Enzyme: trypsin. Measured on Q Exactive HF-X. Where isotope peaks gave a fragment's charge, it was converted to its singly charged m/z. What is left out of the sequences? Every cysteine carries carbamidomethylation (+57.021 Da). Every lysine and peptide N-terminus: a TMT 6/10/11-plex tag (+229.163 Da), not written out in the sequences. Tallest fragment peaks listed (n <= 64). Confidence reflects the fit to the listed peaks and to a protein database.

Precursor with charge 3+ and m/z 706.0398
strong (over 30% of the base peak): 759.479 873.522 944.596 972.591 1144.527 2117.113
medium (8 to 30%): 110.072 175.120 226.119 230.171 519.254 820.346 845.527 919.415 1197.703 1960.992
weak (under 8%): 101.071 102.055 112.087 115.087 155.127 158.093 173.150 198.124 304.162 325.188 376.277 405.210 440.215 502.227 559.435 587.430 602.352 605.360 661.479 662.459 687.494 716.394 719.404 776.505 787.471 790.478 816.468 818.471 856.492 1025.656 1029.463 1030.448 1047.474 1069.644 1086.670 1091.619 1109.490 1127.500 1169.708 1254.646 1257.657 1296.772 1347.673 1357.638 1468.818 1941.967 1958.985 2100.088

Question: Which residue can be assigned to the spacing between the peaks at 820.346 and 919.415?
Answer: Between the peaks lies a gap of 99.069, matching valine (V), for which the residue mass is 99.068.

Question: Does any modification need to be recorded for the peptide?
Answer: Yes, as follows: deamidation on N9.

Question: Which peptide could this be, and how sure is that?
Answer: KGDNVPQVN[+0.9840]GENTER (confidence 0.90)

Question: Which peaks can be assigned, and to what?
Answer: [(175.120, "y1"), (304.162, "y2"), (405.210, "y3"), (519.254, "y4"), (820.346, "y7"), (919.415, "y8"), (1047.474, "y9"), (1144.527, "y10"), (1357.638, "y12"), (587.430, "b1"), (759.479, "b3"), (873.522, "b4"), (972.591, "b5"), (1069.644, "b6"), (1197.703, "b7"), (1296.772, "b8"), (1468.818, "b10"), (158.093, "y1-NH3"), (502.227, "y4-NH3"), (1029.463, "y9-H2O"), (1030.448, "y9-NH3"), (1127.500, "y10-NH3"), (856.492, "b4-NH3"), (559.435, "a1"), (845.527, "a4"), (944.596, "a5"), (1169.708, "a7"), (198.124, "internal PQ-CO"), (226.119, "internal PQ"), (325.188, "internal VPQ"), (440.215, "internal PQVN[+0.9840]"), (101.071, "immonium Q"), (102.055, "immonium E"), (112.087, "immonium R-NH3"), (230.171, "tag ion")]

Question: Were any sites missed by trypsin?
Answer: Number missed: 1, directly after K1.

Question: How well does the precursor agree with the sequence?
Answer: Since the calculated m/z is 706.0393, the error works out to +0.6 ppm.

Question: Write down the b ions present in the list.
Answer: b1, b3, b4, b5, b6, b7, b8 and b10.